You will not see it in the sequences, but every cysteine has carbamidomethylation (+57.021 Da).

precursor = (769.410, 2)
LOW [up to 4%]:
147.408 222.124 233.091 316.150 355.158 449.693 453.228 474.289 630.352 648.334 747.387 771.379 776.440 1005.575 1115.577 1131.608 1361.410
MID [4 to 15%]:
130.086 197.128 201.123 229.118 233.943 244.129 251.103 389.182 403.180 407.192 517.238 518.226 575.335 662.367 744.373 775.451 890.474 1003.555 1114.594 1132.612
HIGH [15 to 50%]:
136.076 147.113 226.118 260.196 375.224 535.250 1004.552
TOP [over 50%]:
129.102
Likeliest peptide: YDKQIDLSTVDLK (prob. 99%)
Molecular formula: C68H112N16O24
Matched intensity: 86%
Bonds covered: 11 of 12
Protein match: Mesencephalic astrocyte-derived neurotrophic factor (MANF, P55145)
Species: Homo sapiens
Observed mass: 1536.805 Da
Matched peaks: 129.102 y(1)-H2O, 130.086 y(1)-NH3, 136.076 Imm-Y, 147.113 y(1), 201.123 int LS, 229.118 int ID, 244.129 int DK, 251.103 a(2), 260.196 y(2), 316.150 int DLS, 375.224 y(3), 389.182 b(3)-H2O, 403.180 int STVD, 407.192 b(3), 474.289 y(4), 517.238 b(4)-H2O, 518.226 b(4)-NH3, 535.250 b(4), 575.335 y(5), 630.352 y(11)++, 648.334 b(5), 662.367 y(6), 775.451 y(7), 890.474 y(8), 1003.555 y(9), 1004.552 y(9) isotope, 1114.594 y(10)-NH3, 1131.608 y(10), 1132.612 y(10) isotope

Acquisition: The sample was taken from Homo sapiens. The proteins were cleaved with trypsin. Ions fragmented via HCD.